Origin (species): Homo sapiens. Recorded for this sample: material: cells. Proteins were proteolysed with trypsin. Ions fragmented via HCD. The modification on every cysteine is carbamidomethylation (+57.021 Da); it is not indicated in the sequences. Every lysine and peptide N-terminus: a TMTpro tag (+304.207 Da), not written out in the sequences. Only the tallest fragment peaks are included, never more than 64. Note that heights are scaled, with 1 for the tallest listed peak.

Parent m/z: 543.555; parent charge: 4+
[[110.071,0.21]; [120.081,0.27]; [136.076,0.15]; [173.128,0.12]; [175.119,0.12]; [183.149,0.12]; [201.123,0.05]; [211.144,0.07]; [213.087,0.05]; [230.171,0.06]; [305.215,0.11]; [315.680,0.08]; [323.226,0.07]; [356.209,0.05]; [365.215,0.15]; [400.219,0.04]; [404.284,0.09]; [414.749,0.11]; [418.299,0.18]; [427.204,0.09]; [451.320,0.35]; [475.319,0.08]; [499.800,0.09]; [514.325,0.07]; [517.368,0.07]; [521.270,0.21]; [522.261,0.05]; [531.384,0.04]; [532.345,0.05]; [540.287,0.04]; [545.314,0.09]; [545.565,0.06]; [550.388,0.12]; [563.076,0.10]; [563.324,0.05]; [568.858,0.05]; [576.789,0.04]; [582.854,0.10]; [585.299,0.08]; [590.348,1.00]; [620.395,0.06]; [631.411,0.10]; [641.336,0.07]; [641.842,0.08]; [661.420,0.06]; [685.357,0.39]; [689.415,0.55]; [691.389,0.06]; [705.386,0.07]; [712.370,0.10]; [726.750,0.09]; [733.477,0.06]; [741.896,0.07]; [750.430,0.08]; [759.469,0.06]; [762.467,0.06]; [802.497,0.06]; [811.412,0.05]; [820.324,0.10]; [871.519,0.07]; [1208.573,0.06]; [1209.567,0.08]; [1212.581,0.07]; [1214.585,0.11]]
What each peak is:
mz,ion
590.348,b3+
689.415,b4+
685.357,y9++
451.320,y1+
521.270,y6++
418.299,b1+
550.388,y2+
173.128,internal IS-CO
305.215,intact tag
641.842,y8++
585.299,y7++
475.319,b2+
741.896,y10++
871.519,b6-H2O+
661.420,a4+
802.497,b5+
201.123,internal IS
576.789,y7-NH3++
Call: LGDVISIQPCPDVK with a sodium ion in place of a proton (+21.982 Da); the site is not settled
P(correct): 0.90
Other possibilities: -
Protein's organism: Homo sapiens; Observed mass: 2170.191 Da